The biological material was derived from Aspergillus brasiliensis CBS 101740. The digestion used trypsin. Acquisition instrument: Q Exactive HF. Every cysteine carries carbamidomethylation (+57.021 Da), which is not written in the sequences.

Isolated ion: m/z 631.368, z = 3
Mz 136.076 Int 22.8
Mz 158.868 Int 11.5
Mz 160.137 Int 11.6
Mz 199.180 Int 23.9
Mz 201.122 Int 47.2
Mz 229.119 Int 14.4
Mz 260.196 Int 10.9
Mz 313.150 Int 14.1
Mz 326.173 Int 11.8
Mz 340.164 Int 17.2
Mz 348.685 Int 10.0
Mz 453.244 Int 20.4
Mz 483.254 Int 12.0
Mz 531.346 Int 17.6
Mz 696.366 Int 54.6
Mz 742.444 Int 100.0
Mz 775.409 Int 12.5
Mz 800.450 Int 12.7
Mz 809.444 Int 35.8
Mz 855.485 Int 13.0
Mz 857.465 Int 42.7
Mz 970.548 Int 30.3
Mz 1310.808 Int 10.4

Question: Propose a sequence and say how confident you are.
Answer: {"DIKPQNLLLDPNTGILK": 0.99}

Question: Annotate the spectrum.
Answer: 742.444 [y7], 696.366 [b6], 201.122 [a2], 857.465 [y8], 809.444 [b7], 970.548 [y9], 453.244 [internal PQNL], 531.346 [y5], 229.119 [b2], 313.150 [internal PNT], 483.254 [internal PNTGI], 260.196 [y2], 348.685 [b6++]

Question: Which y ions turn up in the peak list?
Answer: y2, y5, y7, y8 and y9.

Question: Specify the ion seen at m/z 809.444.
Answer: The ion b7 accounts for m/z 809.444: the first 7 residues (DIKPQNL), charge 1+.

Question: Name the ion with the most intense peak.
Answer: mz=742.444; ion=y7; description=the last 7 residues (PNTGILK), charge 1+

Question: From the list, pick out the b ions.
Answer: b2, b6 and b7.